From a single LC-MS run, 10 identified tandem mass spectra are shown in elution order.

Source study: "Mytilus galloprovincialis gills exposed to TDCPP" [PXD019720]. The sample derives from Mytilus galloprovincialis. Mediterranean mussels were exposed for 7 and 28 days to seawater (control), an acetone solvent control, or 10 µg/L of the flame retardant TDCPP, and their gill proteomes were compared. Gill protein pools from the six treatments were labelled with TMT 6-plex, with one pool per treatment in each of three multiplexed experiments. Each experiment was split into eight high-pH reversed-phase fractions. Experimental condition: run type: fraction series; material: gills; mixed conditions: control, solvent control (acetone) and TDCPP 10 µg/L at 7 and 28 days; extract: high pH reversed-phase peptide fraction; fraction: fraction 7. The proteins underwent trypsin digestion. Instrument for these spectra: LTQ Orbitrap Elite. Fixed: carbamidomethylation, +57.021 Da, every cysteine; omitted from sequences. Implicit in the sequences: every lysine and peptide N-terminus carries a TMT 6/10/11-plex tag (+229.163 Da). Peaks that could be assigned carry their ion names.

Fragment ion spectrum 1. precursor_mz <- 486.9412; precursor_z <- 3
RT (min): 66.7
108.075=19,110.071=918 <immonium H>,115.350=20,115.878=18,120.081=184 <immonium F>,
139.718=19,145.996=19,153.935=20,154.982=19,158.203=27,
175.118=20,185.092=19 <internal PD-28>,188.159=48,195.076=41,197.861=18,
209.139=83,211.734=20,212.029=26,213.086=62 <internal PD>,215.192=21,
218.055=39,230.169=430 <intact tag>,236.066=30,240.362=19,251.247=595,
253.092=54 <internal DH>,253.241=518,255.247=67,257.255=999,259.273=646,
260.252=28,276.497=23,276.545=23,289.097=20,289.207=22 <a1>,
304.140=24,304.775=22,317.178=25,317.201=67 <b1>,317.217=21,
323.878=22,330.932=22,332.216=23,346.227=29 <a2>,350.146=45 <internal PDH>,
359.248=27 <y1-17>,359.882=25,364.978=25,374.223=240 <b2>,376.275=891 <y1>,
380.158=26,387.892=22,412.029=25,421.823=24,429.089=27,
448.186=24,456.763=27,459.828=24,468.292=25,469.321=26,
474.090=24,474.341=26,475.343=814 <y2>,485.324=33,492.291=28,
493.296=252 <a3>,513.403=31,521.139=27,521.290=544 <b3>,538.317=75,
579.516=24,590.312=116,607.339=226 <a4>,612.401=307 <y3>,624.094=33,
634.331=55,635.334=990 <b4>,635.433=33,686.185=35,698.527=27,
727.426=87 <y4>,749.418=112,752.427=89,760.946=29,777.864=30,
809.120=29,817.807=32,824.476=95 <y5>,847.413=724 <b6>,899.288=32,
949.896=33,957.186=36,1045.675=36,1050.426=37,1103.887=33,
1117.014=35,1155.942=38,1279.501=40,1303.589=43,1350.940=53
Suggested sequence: SGFNPDHVK
How sure: 0.99
Mods: only the fixed ones; Molecular formula: C60[13C]8H105N15[15N]2O18; Precursor mass error: -1.0 ppm; Cleavages seen: 8 of 8; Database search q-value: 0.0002

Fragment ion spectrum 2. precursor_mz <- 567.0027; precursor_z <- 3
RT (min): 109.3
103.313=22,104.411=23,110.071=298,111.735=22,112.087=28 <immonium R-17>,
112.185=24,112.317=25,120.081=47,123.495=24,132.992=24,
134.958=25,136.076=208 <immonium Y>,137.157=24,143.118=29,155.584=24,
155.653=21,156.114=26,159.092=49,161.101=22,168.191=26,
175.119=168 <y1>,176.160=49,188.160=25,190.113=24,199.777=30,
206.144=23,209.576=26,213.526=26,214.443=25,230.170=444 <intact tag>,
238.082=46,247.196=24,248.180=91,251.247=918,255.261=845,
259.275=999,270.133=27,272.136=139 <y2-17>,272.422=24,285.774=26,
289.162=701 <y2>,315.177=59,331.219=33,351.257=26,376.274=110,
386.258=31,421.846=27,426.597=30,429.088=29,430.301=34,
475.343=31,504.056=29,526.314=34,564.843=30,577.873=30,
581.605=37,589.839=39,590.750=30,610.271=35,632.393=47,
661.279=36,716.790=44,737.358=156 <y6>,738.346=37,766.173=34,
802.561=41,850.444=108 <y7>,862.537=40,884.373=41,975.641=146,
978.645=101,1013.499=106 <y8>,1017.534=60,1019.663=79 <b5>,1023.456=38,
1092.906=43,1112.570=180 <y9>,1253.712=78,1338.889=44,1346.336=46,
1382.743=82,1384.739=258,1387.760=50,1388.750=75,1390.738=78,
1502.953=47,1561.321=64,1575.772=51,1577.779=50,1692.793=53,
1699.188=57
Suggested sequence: KVYLGLYDNR
How sure: 0.99
Mods: only the fixed ones; Molecular formula: C73[13C]8H129N17[15N]2O20; Precursor mass error: -0.4 ppm; Cleavages seen: 7 of 9; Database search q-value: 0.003; Protein's organism: Mytilus galloprovincialis

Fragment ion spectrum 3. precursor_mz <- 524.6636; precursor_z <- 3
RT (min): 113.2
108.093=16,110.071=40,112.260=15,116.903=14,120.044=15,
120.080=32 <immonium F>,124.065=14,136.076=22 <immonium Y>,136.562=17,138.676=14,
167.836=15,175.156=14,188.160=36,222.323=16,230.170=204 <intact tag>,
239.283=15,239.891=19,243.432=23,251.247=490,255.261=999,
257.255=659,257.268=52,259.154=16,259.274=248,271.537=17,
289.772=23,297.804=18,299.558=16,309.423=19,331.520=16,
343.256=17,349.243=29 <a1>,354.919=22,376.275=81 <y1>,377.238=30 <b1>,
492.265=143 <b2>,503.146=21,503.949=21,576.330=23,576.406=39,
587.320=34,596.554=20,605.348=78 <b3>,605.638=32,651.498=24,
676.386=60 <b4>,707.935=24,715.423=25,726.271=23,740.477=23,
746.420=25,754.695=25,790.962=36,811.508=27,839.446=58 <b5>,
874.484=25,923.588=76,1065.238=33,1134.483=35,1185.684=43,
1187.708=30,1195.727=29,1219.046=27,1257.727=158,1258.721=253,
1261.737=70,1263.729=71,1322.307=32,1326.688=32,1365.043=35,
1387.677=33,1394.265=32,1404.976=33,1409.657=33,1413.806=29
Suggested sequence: FDLAYKK
How sure: 0.90
Mods: only the fixed ones; Molecular formula: C67[13C]12H125N12[15N]3O17; Precursor mass error: -0.1 ppm; Cleavages seen: 6 of 6; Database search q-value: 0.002

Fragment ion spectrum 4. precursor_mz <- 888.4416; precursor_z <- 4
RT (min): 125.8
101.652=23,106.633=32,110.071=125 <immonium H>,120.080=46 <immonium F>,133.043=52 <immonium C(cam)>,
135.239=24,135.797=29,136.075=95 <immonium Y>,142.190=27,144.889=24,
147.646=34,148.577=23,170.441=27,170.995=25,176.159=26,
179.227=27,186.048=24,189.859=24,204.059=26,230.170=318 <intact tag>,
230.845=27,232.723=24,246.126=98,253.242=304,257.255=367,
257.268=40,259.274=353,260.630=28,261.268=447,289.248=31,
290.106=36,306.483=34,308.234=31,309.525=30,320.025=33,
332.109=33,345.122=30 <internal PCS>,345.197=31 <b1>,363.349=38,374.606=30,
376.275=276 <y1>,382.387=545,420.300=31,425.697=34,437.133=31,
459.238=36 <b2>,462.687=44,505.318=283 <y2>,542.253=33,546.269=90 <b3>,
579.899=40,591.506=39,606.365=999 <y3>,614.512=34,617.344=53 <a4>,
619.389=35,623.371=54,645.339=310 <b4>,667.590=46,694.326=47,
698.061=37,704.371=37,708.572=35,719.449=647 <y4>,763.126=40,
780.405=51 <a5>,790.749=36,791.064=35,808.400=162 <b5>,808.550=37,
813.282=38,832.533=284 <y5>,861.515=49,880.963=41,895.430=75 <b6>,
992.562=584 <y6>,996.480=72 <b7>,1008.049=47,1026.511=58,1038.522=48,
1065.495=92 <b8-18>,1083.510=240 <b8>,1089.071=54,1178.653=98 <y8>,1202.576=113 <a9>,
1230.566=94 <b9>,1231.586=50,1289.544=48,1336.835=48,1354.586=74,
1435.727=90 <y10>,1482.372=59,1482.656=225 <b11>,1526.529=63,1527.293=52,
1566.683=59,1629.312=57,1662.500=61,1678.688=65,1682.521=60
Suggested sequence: DNSVYSTSFHDKEM[+15.9949]PCSVCLITEK
How sure: 0.99
Mods: oxidation on M14; Molecular formula: C144[13C]12H247N34[15N]3O50S3; Precursor mass error: -0.7 ppm; Cleavages seen: 18 of 23; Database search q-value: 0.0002

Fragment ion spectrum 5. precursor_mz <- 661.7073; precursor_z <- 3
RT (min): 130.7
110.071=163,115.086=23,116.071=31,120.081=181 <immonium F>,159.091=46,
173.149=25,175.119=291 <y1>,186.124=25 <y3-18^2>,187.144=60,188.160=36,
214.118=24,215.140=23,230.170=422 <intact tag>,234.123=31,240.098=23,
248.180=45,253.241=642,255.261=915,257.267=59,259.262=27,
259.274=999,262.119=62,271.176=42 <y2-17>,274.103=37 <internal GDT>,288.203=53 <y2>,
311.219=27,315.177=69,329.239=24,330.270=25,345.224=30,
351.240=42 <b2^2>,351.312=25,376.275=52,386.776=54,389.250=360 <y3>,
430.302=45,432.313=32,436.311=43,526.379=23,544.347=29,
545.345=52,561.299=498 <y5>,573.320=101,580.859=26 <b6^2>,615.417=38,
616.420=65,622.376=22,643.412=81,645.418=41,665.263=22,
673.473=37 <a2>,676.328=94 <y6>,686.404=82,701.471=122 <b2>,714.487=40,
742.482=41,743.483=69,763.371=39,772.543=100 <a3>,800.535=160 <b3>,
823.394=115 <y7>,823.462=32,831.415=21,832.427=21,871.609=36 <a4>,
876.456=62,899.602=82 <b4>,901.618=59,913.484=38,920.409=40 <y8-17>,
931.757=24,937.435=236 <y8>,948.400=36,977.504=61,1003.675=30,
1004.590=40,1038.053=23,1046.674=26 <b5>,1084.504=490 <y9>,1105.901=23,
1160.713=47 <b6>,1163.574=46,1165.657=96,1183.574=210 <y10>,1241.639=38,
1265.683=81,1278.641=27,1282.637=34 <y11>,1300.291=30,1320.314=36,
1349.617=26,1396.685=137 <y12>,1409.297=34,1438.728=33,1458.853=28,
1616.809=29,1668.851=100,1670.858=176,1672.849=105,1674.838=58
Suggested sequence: KNVVFNFDGDTLR
How sure: 0.99
Mods: only the fixed ones; Molecular formula: C84[13C]8H145N21[15N]2O25; Precursor mass error: +0.5 ppm; Cleavages seen: 11 of 12; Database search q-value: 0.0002; Protein's organism: Mytilus galloprovincialis

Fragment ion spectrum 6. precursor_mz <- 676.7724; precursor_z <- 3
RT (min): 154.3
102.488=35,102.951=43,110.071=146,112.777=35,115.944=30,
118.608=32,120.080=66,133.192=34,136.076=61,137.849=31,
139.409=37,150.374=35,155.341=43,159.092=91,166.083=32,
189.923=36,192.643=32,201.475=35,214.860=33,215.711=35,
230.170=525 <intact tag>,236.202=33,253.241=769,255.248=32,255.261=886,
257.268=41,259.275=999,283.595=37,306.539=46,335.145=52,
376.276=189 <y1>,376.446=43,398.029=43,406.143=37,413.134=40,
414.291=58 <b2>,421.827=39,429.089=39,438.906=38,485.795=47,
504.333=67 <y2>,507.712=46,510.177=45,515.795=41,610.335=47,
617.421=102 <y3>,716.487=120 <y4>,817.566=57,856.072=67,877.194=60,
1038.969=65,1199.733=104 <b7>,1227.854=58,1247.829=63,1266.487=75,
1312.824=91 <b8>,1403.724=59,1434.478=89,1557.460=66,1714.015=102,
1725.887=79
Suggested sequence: ALLKDAEIVIQK
How sure: 0.90
Mods: only the fixed ones; Molecular formula: C85[13C]12H169N18[15N]3O24; Precursor mass error: -0.5 ppm; Cleavages seen: 6 of 11; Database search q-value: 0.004; Protein's organism: Mytilus galloprovincialis

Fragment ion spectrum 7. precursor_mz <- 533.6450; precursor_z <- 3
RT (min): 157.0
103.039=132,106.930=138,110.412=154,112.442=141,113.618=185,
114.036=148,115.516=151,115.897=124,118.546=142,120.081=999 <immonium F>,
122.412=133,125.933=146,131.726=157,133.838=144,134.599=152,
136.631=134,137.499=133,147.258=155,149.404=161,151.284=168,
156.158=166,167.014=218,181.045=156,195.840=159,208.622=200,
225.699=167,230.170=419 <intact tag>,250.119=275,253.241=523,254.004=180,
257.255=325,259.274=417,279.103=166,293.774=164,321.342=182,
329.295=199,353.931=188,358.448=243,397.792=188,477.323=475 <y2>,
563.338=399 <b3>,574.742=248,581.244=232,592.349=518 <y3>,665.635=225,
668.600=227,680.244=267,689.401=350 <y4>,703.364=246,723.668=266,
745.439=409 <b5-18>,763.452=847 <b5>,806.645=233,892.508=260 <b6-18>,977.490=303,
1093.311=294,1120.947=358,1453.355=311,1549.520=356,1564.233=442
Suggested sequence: IYGISFPDTK
How sure: 0.99
Mods: only the fixed ones; Molecular formula: C70[13C]8H121N13[15N]2O20; Precursor mass error: +0.6 ppm; Cleavages seen: 5 of 9; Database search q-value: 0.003; Protein's organism: Mytilus galloprovincialis

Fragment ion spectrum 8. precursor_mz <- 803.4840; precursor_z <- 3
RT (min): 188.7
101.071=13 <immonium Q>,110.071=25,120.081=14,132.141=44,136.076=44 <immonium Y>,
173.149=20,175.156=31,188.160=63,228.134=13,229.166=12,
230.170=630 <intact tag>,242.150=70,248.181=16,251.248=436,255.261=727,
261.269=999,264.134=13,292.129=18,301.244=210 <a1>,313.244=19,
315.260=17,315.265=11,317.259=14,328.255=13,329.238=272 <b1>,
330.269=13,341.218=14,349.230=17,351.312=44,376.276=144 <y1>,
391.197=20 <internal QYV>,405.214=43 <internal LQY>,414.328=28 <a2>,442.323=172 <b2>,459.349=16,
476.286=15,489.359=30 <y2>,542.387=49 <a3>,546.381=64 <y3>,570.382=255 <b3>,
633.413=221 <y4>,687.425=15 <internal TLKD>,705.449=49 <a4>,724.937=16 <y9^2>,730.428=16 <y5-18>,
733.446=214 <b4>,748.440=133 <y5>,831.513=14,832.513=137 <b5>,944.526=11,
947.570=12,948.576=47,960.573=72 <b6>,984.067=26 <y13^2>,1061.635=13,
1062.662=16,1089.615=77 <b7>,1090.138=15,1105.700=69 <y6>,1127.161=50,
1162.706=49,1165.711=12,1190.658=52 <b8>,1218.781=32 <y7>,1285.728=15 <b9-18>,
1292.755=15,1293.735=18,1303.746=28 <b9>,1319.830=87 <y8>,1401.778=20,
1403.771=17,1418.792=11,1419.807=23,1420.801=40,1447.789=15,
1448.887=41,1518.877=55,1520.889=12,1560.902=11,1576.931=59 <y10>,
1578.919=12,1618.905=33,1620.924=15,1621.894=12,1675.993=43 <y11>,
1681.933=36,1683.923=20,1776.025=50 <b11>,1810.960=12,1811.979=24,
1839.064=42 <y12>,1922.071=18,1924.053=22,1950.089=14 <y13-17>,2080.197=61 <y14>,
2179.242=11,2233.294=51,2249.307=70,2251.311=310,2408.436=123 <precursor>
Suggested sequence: VLQYVQETLKDSGIK
How sure: 0.99
Mods: only the fixed ones; Molecular formula: C101[13C]12H189N22[15N]3O31; Precursor mass error: +0.3 ppm; Cleavages seen: 14 of 14; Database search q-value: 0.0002

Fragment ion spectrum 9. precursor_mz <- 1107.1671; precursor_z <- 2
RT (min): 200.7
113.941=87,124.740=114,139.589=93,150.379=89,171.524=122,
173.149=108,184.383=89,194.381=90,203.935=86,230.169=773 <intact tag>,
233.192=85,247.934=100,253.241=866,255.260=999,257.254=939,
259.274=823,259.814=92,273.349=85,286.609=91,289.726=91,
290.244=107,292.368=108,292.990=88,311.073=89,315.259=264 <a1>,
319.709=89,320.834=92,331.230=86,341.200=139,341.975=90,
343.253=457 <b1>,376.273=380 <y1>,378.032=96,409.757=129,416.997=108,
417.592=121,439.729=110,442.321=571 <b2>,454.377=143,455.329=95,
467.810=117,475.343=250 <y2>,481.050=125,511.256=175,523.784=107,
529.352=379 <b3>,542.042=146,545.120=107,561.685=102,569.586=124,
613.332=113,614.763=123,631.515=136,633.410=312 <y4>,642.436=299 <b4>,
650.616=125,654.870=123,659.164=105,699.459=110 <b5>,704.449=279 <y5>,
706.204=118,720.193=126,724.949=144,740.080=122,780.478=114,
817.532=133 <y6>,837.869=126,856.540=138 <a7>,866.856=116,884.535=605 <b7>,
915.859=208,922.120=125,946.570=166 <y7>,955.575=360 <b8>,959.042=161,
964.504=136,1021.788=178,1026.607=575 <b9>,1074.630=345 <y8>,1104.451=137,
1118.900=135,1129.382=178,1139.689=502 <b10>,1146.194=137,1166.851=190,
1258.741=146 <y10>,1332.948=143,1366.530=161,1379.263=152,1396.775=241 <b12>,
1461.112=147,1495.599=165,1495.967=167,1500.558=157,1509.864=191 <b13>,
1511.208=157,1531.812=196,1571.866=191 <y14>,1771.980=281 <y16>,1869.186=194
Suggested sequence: LVSLGGQAAIQELASAVK
How sure: 0.99
Mods: only the fixed ones; Molecular formula: C93[13C]8H175N23[15N]2O29; Precursor mass error: -0.0 ppm; Cleavages seen: 15 of 17; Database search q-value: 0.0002; Protein's organism: Mytilus galloprovincialis

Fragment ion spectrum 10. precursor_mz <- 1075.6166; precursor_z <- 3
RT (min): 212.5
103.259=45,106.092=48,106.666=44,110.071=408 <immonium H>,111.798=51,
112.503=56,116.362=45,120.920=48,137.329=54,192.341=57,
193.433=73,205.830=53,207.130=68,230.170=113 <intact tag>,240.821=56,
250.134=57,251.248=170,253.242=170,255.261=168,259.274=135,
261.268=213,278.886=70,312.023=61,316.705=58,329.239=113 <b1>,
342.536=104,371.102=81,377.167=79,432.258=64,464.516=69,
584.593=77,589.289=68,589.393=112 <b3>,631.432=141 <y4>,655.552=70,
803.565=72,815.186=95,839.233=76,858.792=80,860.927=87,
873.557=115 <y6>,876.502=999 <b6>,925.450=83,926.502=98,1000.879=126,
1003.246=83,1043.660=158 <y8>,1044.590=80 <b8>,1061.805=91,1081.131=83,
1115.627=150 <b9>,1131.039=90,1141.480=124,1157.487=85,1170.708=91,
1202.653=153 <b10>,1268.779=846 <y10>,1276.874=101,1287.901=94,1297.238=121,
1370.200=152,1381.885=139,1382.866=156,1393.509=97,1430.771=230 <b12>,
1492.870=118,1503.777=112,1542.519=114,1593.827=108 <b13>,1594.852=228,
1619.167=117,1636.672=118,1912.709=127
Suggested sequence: VFISAEPAASVEYHIIPQGILEAAIK
How sure: 0.99
Mods: only the fixed ones; Molecular formula: C145[13C]8H244N32[15N]2O41; Precursor mass error: +0.5 ppm; Cleavages seen: 12 of 25; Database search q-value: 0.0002; Protein's organism: Mytilus galloprovincialis